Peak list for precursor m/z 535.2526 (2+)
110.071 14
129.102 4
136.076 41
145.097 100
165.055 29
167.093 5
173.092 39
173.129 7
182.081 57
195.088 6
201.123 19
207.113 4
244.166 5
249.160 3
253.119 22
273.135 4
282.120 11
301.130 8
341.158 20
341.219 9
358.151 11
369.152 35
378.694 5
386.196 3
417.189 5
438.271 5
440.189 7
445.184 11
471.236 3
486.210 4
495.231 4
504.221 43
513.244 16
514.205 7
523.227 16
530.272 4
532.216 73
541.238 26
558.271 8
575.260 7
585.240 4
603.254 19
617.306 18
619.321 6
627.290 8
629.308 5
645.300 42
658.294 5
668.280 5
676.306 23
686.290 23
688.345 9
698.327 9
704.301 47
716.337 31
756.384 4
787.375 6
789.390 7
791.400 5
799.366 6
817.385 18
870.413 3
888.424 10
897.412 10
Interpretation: TASSGHYIAY
Assignment confidence: 99%
Mods: none
Formula: C48H68N12O16
Calculated mass: 1068.4876 Da
Bonds covered: 5 of 9
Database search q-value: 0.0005
Taxon: Homo sapiens
Observed mass: 1068.491 Da
Residues whose order the peaks leave open: T1-A2, S3-H6
Assignments: 145.097: a2, 182.081: y1, 704.301: b7, 136.076: Imm-Y, 173.092: b2, 369.152: internal SSGH, 541.238: b6, 686.290: b7-18, 676.306: a7, 253.119: y2, 817.385: b8, 523.227: b6-18, 513.244: a6, 110.071: Imm-H, 358.151: internal GHY, 445.184: internal SGHY, 282.120: internal SGH, 897.412: y8, 888.424: b9, 301.130: internal HY, 789.390: a8, 195.088: internal GH, 167.093: internal GH-28, 273.135: internal HY-28, 870.413: b9-18, 471.236: internal GHYI

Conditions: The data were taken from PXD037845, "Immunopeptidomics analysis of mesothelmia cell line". The sample was taken from Homo sapiens. Note that the peptides were measured with no protease digestion. MS instrument: Orbitrap Fusion.